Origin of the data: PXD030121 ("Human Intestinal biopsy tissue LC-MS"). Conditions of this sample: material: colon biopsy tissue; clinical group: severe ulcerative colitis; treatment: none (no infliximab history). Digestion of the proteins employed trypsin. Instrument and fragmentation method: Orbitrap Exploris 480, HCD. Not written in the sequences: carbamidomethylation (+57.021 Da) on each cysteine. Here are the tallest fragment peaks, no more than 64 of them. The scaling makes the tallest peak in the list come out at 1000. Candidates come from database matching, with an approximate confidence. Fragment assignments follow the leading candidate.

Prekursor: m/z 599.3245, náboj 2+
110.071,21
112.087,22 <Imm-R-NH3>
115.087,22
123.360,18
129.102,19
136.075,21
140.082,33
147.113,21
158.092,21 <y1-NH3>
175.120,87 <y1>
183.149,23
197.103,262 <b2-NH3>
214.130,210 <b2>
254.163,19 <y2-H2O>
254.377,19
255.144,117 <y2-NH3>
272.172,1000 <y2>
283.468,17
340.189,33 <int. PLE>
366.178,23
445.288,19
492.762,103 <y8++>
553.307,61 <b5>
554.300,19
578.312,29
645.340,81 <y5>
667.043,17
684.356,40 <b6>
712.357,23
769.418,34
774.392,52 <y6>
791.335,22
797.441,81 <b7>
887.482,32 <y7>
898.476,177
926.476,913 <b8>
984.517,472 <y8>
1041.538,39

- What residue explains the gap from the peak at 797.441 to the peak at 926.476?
  Subtraction gives 129.035, which matches the residue mass of glutamate (E) (129.043).

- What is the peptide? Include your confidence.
  GRPLEMIEPR [confident]

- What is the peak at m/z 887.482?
  m/z: 887.482 | Ion: y7 | Description: the last 7 residues (LEMIEPR), charge 1+